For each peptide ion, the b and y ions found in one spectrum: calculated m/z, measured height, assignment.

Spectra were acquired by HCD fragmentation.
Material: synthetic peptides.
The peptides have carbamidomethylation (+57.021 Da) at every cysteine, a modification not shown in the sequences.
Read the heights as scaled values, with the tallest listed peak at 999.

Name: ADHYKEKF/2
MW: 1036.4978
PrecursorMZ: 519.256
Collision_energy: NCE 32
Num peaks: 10
166.086 388 y1
294.181 322 y2
324.130 879 b3
426.224 999 y6++
436.717 857 b7++
483.738 330 y7++
487.194 268 b4
551.319 231 y4
714.382 585 y5
744.331 157 b6

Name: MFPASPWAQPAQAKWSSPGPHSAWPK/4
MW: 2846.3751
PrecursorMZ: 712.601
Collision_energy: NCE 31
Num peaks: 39
147.113 274 y1
244.166 808 y2
279.116 556 b2
355.182 270 y10+++
376.169 92 b3
411.716 101 y7++
430.245 141 y3
440.227 48 y8++
447.206 56 b4
488.754 402 y9++
501.282 55 y4
532.270 120 y10++
534.238 97 b5
555.283 41 y15+++
575.786 101 y11++
588.314 156 y5
611.313 596 y17+++
668.825 229 y12++
677.678 69 y19+++
725.373 93 y6
732.873 158 y13++
739.704 132 y20+++
768.391 145 y14++
772.055 999 y21+++
801.066 314 y22+++
822.426 148 y7
832.421 117 y15++
857.096 132 y24+++
867.939 94 y16++
879.447 137 y8
916.466 997 y17++
976.500 405 y9
980.495 179 y18++
1016.013 416 y19++
1063.532 144 y10
1109.053 89 y20++
1150.564 196 y11
1157.579 187 y21++
1336.643 178 y12

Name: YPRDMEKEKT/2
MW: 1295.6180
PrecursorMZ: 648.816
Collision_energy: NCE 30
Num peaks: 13
248.160 221 y2
377.203 62 y3
417.224 21 b3
460.718 34 b7++
505.298 36 y4
525.240 223 b8++
532.251 50 b4
567.285 36 y9++
589.287 999 b9++
663.292 21 b5
792.334 136 b6
920.429 282 b7
1049.472 327 b8